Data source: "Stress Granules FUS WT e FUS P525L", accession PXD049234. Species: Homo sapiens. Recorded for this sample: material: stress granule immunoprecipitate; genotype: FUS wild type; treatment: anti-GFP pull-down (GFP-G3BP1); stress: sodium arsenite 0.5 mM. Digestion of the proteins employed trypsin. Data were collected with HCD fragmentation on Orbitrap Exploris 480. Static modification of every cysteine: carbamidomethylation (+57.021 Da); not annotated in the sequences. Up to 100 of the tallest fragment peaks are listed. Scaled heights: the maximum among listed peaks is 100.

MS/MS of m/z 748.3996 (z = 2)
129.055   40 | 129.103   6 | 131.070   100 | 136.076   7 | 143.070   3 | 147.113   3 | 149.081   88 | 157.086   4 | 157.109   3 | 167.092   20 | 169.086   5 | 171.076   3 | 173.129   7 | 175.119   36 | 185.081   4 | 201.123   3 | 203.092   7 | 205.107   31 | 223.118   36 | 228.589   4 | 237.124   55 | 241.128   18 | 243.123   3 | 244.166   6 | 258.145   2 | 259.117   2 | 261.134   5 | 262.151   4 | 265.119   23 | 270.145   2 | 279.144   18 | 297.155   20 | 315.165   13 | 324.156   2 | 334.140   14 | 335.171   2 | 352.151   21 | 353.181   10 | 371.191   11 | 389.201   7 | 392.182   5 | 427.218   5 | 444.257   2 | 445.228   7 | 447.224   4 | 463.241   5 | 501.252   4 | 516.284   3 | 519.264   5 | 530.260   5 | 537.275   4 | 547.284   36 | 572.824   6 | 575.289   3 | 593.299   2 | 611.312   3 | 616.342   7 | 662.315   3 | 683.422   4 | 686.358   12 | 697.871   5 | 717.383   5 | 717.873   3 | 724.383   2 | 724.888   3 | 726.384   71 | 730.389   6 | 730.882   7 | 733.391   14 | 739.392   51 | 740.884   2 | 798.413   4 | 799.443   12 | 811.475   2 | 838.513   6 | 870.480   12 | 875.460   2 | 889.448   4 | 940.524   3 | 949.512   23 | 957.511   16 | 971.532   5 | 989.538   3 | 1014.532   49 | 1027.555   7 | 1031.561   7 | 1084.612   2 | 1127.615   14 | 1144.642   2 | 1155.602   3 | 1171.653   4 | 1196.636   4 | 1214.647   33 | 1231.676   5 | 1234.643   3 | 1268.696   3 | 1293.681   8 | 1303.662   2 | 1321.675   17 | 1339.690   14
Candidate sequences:
  TYSLGSALRPSTSR (99%)
Modifications: none | Formula: C63H106N20O22 | Precursor mass error: +3.7 ppm | From protein: Vimentin (VIM, P08670) | Residues: 37-50 | Observed mass: 1494.785 Da | Residues the ladder does not order: G5-S6, A7-R9, P10-T12
Identified fragments:
- imm Y, 136.076
- y1-H2O, 157.109
- internal-SL-CO, 173.129
- y1, 175.119
- internal-SL, 201.123
- a2, 237.124
- internal-SLG, 258.145
- y2, 262.151
- b2, 265.119
- a3, 324.156
- b3-H2O, 334.140
- b3, 352.151
- y8²⁺, 444.257
- b4-H2O, 447.224
- y10²⁺, 516.284
- y5-NH3, 530.260
- y5, 547.284
- y11²⁺, 572.824
- y12²⁺, 616.342
- b7-H2O, 662.315
- y6-NH3, 686.358
- y13²⁺, 697.871
- parent-H2O²⁺, 739.392
- y7-NH3, 799.443
- y8-NH3, 870.480
- b9, 949.512
- y9-NH3, 957.511
- y10-NH3, 1014.532
- y10, 1031.561
- y11-NH3, 1127.615
- y11, 1144.642
- y12-NH3, 1214.647
- y12, 1231.676
- b12, 1234.643
- a13, 1293.681
- b13-H2O, 1303.662
- b13, 1321.675